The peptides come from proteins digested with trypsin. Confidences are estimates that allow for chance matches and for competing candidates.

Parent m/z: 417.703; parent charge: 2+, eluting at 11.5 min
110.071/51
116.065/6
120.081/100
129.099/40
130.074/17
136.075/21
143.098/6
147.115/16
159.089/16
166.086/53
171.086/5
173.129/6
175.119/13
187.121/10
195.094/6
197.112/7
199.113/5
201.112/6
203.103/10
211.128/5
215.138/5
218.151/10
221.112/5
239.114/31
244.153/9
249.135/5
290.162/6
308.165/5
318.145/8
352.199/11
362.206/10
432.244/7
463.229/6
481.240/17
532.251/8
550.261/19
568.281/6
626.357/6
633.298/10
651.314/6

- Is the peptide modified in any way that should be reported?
  No modification to report.

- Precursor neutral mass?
  The neutral mass is 833.391 Da, from (m/z − 1.00728) × 2.

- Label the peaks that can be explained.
  166.086 y1 +F | 239.114 b2 +HT | 352.199 b3 +I | 481.240 b4 +E | 568.281 b5 +S | 463.229 b4-H2O | 550.261 b5-H2O | 651.314 b6-H2O | 215.138 internal-TI | 110.071 Imm-H | 120.081 Imm-F

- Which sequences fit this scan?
  HTIESTF
Confidence: very likely